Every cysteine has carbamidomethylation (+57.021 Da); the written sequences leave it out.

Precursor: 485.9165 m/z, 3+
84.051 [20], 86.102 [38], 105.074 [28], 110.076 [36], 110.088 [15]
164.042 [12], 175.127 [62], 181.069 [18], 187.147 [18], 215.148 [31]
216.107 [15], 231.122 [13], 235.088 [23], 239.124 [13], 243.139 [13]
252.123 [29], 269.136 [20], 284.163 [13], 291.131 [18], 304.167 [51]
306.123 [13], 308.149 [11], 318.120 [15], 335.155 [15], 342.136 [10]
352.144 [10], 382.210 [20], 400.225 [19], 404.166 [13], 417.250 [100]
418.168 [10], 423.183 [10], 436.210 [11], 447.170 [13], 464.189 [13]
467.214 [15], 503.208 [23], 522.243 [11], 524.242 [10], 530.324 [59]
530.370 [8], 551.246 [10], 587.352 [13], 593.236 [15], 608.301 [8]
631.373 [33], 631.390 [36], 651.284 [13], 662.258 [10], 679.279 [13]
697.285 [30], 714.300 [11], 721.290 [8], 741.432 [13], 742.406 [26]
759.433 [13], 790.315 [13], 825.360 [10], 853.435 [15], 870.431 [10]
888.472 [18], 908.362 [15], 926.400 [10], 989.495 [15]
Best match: SQNHTEQTLLER [almost certain, 99%]
Error: +11.2 ppm | Bond coverage: 6 of 11 | Measured neutral mass: 1454.728 Da
Ion assignments:
84.051 [20] "unknown", 86.102 [38] "unknown", 105.074 [28] "unknown", 110.076 [36] "unknown", 110.088 [15] "unknown"
164.042 [12] "unknown", 175.127 [62] "unknown", 181.069 [18] "unknown", 187.147 [18] "unknown", 215.148 [31] "unknown"
216.107 [15] "unknown", 231.122 [13] "unknown", 235.088 [23] "unknown", 239.124 [13] "unknown", 243.139 [13] "unknown"
252.123 [29] "unknown", 269.136 [20] "unknown", 284.163 [13] "unknown", 291.131 [18] "unknown", 304.167 [51] "y2"
306.123 [13] "unknown", 308.149 [11] "unknown", 318.120 [15] "unknown", 335.155 [15] "unknown", 342.136 [10] "unknown"
352.144 [10] "unknown", 382.210 [20] "unknown", 400.225 [19] "y3-NH3", 404.166 [13] "b7-H2O(2+)", 417.250 [100] "y3"
418.168 [10] "unknown", 423.183 [10] "unknown", 436.210 [11] "unknown", 447.170 [13] "unknown", 464.189 [13] "unknown"
467.214 [15] "unknown", 503.208 [23] "unknown", 522.243 [11] "unknown", 524.242 [10] "unknown", 530.324 [59] "y4"
530.370 [8] "unknown", 551.246 [10] "unknown", 587.352 [13] "unknown", 593.236 [15] "unknown", 608.301 [8] "unknown"
631.373 [33] "y5", 631.390 [36] "unknown", 651.284 [13] "unknown", 662.258 [10] "unknown", 679.279 [13] "b6-H2O"
697.285 [30] "b6", 714.300 [11] "unknown", 721.290 [8] "unknown", 741.432 [13] "y6-H2O", 742.406 [26] "y6-NH3"
759.433 [13] "y6", 790.315 [13] "unknown", 825.360 [10] "b7", 853.435 [15] "unknown", 870.431 [10] "unknown"
888.472 [18] "y7", 908.362 [15] "unknown", 926.400 [10] "b8", 989.495 [15] "unknown"

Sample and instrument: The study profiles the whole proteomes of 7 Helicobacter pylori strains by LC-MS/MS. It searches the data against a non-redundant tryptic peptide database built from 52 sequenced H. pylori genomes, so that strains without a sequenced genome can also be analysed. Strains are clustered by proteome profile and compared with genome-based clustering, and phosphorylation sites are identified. The sample: organism: Helicobacter pylori. Peptides were produced with trypsin as the protease.